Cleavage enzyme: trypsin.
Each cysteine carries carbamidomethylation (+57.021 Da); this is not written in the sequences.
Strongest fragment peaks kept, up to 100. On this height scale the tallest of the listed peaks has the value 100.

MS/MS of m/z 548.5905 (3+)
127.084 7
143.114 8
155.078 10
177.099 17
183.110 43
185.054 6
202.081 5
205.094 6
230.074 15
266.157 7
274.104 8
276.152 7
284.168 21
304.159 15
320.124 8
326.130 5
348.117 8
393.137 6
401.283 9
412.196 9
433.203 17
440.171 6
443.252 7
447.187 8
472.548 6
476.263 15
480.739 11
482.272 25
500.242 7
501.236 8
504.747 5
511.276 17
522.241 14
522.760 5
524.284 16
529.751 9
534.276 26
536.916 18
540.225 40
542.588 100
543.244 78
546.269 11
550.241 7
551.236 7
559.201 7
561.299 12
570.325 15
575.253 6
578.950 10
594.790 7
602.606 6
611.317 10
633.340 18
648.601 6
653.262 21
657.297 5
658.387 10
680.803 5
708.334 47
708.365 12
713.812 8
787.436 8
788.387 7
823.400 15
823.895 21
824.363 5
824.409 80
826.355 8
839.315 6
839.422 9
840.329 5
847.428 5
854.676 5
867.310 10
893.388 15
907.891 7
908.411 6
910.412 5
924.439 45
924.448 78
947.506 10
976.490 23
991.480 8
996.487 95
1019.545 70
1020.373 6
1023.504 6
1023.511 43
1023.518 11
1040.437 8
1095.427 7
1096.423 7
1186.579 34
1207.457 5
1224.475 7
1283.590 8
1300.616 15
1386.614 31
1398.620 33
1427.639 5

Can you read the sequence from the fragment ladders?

Precursor m/z = 548.5905, charge = 3+, neutral mass = 1642.750 Da.

Take water plus a proton (19.018) as the start and read the y series from the C-terminus:
y2 304.159: +285.141 = perhaps E + R, or V + W (order unknown)
y3 433.203: +129.044 = E
y4 561.299: +128.096 = K
y5 708.365: +147.066 = F
y6 823.400: +115.035 = D
y7 924.439: +101.039 = T
y8 1023.511: +99.072 = V
y9 1186.579: +163.068 = Y
y10 1300.616: +114.037 = N
From the last y ion to the intact peptide (MH+): 343.14 = an unresolved gap

Sequence with mass gaps: [343.14]NYVTDFKE[285.141].

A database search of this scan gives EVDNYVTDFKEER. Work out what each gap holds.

The gap of 343.14 is EVD, calculated 343.138.
The gap of 285.141 is ER, calculated 285.144.
Peptide mass: 1642.747 Da (calculated).

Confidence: 99%
Fragment annotation:
mz,ion
304.159,y2
433.203,y3
561.299,y4
708.365,y5
823.400,y6
412.196,y6²⁺
924.439,y7
1023.511,y8
1186.579,y9
1300.616,y10
708.334,y11²⁺
1283.590,y10-NH3
1398.620,y11-NH3
326.130,b3-H2O
440.171,b4-H2O
542.588,prec-H2O³⁺
393.137,int(DNY)